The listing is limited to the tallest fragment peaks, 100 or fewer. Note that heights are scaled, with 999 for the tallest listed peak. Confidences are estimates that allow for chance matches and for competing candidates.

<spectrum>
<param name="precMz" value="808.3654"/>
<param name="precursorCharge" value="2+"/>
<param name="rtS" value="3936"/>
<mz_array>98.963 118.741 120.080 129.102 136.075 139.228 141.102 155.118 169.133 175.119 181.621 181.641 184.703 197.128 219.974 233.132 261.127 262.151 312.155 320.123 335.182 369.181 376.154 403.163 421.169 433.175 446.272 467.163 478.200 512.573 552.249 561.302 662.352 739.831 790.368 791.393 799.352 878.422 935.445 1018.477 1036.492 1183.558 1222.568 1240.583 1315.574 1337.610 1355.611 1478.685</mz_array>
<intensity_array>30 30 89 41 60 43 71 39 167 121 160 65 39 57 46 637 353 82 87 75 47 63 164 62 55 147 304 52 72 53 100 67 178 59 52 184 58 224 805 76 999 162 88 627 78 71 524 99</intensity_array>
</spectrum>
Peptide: M(+15.99)LDGFTGSETDALSR
Confidence in the match: firm, 99%
PTMs: oxidation on M1; Precursor mass error: -2.0 ppm; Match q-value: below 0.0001; Measured neutral mass: 1614.716 Da; Residues whose order the peaks leave open: M1-L2, A12-L13
Fragment ions:
m/z 175.12: y1
m/z 262.15: y2
m/z 446.27: y4
m/z 561.30: y5
m/z 662.35: y6
m/z 791.39: y7
m/z 878.42: y8
m/z 935.45: y9
m/z 1036.49: y10
m/z 1183.56: y11
m/z 1240.58: y12
m/z 1355.61: y13
m/z 261.13: b2
m/z 376.15: b3
m/z 433.18: b4
m/z 1018.48: y10-H2O
m/z 1222.57: y12-H2O
m/z 1337.61: y13-H2O
m/z 197.13: b2-CH4SO
m/z 312.16: b3-CH4SO
m/z 369.18: b4-CH4SO
m/z 233.13: a2
m/z 799.35: parent-H2O++
m/z 320.12: internal DGF
m/z 421.17: internal DGFT
m/z 120.08: immonium F

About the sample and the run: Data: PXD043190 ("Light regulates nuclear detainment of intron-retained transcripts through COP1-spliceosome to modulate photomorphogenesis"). Derived from Arabidopsis thaliana. Recorded for this sample: genotype: DCS2 overexpression (YFP tag); treatment: immunoprecipitation bait DCS2 (YFP tag). Digestion: trypsin. For these measurements the instrument was Orbitrap Fusion and fragmentation was done by HCD.